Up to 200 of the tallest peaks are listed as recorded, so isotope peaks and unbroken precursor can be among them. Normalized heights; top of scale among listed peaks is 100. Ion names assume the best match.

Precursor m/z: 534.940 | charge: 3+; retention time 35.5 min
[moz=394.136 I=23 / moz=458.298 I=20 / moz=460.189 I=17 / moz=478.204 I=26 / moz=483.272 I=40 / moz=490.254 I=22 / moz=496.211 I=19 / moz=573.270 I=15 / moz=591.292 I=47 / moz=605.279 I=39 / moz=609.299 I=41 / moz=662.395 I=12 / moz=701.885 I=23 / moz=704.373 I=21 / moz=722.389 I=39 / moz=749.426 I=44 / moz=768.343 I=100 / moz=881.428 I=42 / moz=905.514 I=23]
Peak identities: b4-H2O (478.204), y4 (490.254), b4 (496.211), b5-H2O (591.292), y5 (605.279), b5 (609.299), b6-H2O (704.373), b6 (722.389), y6 (768.343), y7 (881.428)
Proposed peptides:
* EQHTLIIYDDLS(+27.99)K, probability 85%
* other, probability 15%
Mods: formylation on S12; Formula: C71H111N17O25; Protein match: ATP synthase subunit alpha, chloroplastic (atpA, P56757); Position in protein: 254-266; Organism: Arabidopsis thaliana; Residues whose order the peaks leave open: E1-T4, D10-K13

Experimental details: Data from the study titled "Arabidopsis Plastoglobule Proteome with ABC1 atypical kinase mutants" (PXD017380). The biological material was derived from Arabidopsis thaliana. Thylakoids pelleted from leaf homogenate; plastoglobules released by sonication and floated on sucrose, lyophilized; SDS-PAGE, lanes cut into 7 or 9 slices, in-gel trypsin digestion; label-free nano-LC-MS/MS on Q Exactive. Conditions of this sample: strain: Col-0; time: 2.5 weeks growth; medium: soil, 16 hour photoperiod. Cleavage enzyme: trypsin. The data come from Q Exactive.